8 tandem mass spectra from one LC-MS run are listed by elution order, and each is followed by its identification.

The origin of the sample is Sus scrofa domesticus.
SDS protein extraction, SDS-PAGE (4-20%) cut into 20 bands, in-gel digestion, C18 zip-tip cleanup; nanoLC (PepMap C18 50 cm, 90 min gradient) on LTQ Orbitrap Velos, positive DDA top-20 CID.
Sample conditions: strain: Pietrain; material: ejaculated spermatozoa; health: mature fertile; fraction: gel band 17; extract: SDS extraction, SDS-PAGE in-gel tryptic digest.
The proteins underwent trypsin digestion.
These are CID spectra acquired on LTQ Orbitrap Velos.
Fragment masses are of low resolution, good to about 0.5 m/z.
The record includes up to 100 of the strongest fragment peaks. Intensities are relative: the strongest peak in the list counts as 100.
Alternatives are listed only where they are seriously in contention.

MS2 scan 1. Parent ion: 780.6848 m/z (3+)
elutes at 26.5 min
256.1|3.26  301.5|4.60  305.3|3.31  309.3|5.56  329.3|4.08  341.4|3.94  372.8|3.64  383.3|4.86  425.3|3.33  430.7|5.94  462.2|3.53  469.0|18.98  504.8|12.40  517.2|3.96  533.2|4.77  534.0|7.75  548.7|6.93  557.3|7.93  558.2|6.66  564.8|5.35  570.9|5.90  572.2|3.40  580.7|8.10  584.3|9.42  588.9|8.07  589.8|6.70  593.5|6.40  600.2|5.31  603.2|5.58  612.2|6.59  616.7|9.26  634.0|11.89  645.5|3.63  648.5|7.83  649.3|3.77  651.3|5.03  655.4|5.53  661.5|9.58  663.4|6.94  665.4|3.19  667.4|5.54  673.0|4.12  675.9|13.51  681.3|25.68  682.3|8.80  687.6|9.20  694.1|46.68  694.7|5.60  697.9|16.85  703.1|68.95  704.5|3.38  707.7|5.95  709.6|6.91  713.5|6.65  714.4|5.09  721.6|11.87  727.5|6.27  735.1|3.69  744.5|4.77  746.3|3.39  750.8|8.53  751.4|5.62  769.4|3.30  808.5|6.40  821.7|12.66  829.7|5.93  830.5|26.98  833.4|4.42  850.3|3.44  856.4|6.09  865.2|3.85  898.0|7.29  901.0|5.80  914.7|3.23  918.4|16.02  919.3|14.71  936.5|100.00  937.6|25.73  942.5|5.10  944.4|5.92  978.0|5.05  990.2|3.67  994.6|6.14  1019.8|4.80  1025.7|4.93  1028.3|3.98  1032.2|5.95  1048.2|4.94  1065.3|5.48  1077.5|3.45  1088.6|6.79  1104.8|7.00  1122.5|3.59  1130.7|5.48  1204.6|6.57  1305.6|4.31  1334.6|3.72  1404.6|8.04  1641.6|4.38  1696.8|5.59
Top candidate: TRDPTEESC(+57.02)GAEAPGTPPGEGPK (99%)
Molecular formula: C95H150N28O39S
Peak identities:
469.0  y10^2
584.3  y6
663.4  y7-H2O
667.4  b12^2
681.3  y7
694.1  b13-H2O^2
703.1  b13^2
751.4  b14^2
830.5  b16^2
918.4  y10-H2O or b18-H2O^2
936.5  y10
937.6  y10 iso1
1204.6  b11
1404.6  b13

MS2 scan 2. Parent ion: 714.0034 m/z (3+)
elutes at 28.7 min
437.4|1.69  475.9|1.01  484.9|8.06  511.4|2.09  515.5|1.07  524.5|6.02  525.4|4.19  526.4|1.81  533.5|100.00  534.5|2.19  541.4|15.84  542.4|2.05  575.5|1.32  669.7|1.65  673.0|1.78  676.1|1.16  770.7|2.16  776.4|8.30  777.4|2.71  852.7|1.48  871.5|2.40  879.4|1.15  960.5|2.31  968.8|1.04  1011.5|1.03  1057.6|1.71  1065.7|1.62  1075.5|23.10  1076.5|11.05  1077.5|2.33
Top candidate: WLHC(+57.02)M(+15.99)TDDPPTTKPPTAR (90%)
Molecular formula: C92H142N26O29S2
Peak identities:
437.4  b3
484.9  y9^2
533.5  y10^2
541.4  y5
542.4  y5 iso1
770.7  y7
871.5  y8
960.5  b7
1065.7  y10
1075.5  b8
1076.5  b8 iso1

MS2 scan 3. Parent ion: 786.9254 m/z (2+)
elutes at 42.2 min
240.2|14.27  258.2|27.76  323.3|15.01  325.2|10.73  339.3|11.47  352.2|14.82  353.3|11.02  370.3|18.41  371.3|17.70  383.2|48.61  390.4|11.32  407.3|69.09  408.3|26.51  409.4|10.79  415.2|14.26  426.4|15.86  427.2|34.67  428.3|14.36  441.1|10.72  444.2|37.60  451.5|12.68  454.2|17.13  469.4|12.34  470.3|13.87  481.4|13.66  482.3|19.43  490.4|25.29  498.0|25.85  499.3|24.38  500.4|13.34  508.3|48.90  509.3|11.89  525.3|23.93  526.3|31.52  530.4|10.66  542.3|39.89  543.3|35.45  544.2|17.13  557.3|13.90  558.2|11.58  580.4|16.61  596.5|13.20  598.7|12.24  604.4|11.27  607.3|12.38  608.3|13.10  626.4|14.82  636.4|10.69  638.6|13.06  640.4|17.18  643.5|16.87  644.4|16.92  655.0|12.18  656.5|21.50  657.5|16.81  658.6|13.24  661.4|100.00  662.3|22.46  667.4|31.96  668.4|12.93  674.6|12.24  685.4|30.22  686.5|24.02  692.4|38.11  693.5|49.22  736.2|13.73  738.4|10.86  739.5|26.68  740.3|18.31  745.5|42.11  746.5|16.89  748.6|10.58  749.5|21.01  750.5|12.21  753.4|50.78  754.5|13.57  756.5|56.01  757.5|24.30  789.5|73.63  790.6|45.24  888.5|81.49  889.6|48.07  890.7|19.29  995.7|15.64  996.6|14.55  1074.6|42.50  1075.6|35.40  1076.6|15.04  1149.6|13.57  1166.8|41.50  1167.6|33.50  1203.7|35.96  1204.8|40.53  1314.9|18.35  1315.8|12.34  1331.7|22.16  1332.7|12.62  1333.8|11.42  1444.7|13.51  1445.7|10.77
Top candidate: KIQEWVPPSTPYK (99%)
Molecular formula: C75H113N17O20
Peak identities:
352.2  b3-H2O
370.3  b3
407.3  y3
408.3  y3 iso1
481.4  b4-H2O
482.3  b4-NH3
490.4  y4-H2O
499.3  b4
508.3  y4
509.3  y4 iso1
667.4  b5-H2O
685.4  b5
692.4  y6
789.5  y7
790.6  y7 iso1
888.5  y8
889.6  y8 iso1
1074.6  y9
1075.6  y9 iso1
1166.8  b10
1167.6  b10 iso1
1203.7  y10
1331.7  y11
1332.7  y11 iso1

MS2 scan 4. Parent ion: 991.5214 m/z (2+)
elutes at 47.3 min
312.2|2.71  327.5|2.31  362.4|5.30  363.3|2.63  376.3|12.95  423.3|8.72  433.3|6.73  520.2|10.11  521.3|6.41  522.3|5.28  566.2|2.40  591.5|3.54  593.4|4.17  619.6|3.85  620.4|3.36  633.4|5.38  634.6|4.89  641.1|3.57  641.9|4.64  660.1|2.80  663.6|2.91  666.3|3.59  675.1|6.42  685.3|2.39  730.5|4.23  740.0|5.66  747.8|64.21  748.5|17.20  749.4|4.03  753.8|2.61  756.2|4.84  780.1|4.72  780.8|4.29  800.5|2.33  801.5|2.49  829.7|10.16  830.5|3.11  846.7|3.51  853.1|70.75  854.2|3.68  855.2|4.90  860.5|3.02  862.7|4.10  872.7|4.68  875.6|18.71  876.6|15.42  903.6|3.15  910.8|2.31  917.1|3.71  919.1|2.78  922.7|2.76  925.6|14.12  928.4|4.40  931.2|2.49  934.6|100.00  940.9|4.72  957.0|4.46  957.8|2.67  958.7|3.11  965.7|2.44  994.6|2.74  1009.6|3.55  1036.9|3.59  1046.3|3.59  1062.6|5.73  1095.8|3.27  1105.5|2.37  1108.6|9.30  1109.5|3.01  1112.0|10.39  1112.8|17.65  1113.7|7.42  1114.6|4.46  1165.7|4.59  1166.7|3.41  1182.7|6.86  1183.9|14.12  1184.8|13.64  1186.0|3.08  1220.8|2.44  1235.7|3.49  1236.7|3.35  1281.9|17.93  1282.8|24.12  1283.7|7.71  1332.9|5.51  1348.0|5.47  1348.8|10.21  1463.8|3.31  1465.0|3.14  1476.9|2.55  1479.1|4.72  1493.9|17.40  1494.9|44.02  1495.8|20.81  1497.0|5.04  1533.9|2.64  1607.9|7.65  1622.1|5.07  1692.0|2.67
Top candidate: DYPLPDVAHVKNLSASQK (99%)
Molecular formula: C88H140N24O28
Peak identities:
362.4  y3
376.3  b3
433.3  y4
520.2  y5
633.4  y6
730.5  y7-NH3
747.8  y14^2
800.5  b7
875.6  y8
1182.7  y11
1281.9  y12
1476.9  y14-NH3
1493.9  y14

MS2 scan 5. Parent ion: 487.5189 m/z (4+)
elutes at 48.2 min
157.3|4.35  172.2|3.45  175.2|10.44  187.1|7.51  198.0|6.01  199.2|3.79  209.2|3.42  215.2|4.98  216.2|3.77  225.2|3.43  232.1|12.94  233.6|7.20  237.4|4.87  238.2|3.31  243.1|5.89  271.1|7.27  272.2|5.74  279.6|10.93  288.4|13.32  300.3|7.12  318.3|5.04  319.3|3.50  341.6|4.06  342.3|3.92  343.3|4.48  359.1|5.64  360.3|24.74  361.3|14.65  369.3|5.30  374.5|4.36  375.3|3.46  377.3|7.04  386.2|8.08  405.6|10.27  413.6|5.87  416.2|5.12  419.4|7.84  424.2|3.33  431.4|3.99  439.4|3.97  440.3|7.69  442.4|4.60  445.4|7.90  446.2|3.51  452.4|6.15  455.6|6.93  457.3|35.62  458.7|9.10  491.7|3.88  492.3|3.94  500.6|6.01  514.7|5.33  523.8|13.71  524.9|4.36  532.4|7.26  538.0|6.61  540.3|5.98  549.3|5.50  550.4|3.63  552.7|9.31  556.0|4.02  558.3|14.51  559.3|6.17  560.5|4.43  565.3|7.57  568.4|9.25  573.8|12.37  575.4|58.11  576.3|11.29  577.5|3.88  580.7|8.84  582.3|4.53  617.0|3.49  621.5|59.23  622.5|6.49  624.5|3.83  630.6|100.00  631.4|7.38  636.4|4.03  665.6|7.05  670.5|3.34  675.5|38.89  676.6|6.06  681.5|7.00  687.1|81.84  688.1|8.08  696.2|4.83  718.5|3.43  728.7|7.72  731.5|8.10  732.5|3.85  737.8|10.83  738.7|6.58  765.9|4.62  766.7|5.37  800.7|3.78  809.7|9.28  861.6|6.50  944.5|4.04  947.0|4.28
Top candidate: YRTFLQHVTLITNQGR (99%)
Molecular formula: C87H139N27O24
Peak identities:
175.2  y1
232.1  y2
288.4  y5^2
360.3  y3
405.6  b6^2
458.7  b11^3
523.8  b8^2
558.3  y5-NH3
559.3  y5-NH3 iso1
568.4  b4
573.8  b9^2
575.4  y5
576.3  y5 iso1
621.5  b10-H2O^2
630.6  b10^2
670.5  y6-H2O
687.1  b11^2
737.8  b12^2

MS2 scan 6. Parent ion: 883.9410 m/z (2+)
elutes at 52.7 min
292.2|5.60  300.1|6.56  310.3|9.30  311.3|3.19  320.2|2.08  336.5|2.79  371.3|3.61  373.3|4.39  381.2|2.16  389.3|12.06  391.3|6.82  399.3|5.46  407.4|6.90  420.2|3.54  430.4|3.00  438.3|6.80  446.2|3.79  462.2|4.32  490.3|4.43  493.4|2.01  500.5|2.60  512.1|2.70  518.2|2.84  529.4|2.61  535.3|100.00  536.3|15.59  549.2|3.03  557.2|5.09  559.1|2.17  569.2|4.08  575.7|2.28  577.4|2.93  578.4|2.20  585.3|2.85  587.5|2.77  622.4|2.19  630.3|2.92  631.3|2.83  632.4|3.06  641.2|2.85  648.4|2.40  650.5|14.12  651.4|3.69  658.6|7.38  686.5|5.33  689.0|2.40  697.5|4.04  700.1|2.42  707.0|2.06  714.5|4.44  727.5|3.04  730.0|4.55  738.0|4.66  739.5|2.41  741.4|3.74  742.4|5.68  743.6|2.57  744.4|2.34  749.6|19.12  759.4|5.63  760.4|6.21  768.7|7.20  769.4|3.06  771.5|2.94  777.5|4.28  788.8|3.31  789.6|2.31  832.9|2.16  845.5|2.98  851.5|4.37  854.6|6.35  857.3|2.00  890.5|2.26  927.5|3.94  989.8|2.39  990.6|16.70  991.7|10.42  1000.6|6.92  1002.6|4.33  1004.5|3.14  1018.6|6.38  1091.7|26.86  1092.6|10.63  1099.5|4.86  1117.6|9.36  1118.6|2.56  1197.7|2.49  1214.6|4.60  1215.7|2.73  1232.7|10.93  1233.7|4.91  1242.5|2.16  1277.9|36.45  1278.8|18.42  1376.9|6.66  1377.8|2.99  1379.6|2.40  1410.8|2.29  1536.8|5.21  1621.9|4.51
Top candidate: TEC(+57.02)VWTLQVDPKYK (99%)
Molecular formula: C80H123N19O24S
Peak identities:
310.3  y2
373.3  b3-H2O
391.3  b3
438.3  y3
490.3  b4
535.3  y4
536.3  y4 iso1
632.4  y5-H2O
648.4  a5
650.5  y5
651.4  y5 iso1
689.0  y11^2
749.6  y6
759.4  b6-H2O
777.5  b6
890.5  b7
990.6  y8
991.7  y8 iso1
1000.6  b8-H2O
1018.6  b8
1091.7  y9
1092.6  y9 iso1
1099.5  b9-H2O
1117.6  b9
1118.6  b9 iso1
1214.6  b10-H2O
1232.7  b10
1233.7  b10 iso1
1277.9  y10
1278.8  y10 iso1
1376.9  y11
1377.8  y11 iso1
1536.8  y12

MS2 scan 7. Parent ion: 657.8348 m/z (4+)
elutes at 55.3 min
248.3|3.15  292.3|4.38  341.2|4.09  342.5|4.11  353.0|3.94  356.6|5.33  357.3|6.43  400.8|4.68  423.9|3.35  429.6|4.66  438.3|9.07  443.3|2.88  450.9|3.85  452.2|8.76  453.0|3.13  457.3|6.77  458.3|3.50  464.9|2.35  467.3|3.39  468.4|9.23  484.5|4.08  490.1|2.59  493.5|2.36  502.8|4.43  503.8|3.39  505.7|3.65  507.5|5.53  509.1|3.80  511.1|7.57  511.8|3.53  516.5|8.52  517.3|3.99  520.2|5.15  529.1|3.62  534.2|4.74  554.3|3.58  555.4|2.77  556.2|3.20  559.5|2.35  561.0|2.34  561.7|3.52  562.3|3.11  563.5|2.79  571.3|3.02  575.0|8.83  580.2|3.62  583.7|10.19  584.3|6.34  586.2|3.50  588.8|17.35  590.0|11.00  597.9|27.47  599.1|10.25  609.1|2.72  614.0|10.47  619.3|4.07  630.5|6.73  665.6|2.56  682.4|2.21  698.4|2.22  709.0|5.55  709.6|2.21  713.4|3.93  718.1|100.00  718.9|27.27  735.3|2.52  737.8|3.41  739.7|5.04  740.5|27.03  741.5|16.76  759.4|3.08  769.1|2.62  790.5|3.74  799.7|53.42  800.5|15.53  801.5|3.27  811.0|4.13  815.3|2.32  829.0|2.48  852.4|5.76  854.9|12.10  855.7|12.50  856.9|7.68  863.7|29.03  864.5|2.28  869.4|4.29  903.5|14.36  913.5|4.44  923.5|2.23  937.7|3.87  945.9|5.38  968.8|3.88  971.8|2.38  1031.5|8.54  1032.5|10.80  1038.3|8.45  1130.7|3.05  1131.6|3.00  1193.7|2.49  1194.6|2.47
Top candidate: ARGDGPWYQYPTIDKALIDHSPK (99%)
Molecular formula: C120H178N32O35
Peak identities:
452.2  b8^2
457.3  b5
468.4  y4
516.5  b9^2
554.3  b6
583.7  b15^3
597.9  b10^2
718.1  y13^2
740.5  b7
741.5  b7 iso1
799.7  y14^2
811.0  b14^2
863.7  y15^2
903.5  b8
1031.5  b9
1038.3  y17^2

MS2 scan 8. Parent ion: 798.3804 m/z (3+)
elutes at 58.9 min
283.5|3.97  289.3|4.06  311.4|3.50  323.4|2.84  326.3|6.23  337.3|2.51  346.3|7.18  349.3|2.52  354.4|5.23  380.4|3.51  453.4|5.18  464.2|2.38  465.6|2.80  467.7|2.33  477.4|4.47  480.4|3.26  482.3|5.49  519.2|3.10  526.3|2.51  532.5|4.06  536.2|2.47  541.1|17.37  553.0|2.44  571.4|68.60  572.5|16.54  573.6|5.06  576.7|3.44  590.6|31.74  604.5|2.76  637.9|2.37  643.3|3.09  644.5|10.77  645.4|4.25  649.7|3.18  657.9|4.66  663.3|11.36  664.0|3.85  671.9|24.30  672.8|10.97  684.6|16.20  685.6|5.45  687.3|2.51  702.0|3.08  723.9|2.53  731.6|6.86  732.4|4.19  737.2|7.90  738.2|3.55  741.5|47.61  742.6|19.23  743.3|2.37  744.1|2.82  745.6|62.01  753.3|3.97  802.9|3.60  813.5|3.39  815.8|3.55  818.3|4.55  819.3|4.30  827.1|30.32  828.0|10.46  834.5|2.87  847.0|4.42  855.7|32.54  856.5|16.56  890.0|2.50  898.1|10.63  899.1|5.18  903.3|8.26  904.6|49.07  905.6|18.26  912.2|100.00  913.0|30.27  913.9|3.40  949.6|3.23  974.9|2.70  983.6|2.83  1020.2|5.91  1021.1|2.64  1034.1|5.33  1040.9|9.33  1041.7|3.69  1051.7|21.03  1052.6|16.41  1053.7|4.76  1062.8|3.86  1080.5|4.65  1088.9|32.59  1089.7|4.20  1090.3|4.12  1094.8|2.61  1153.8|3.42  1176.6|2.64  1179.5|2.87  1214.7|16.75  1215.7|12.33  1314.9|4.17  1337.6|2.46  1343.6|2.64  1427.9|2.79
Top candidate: DSHHPASSFNVYFYGIPQGAKA (99%)
Molecular formula: C110H153N29O32
Peak identities:
289.3  y3
346.3  y4
541.1  b10^2
571.4  y6
572.5  y6 iso1
590.6  b11^2
663.3  b12-H2O^2 or b12-NH3^2
671.9  b12^2
684.6  y7
685.6  y7 iso1
741.5  y8
742.6  y8 iso1
745.6  b13^2
827.1  b14^2
855.7  b15^2
903.3  b16-H2O^2
904.6  y9
905.6  y9 iso1
912.2  b16^2
1051.7  y10
1052.6  y10 iso1
1080.5  b10
1088.9  b20^2
1179.5  b11
1214.7  y11
1215.7  y11 iso1
1427.9  y13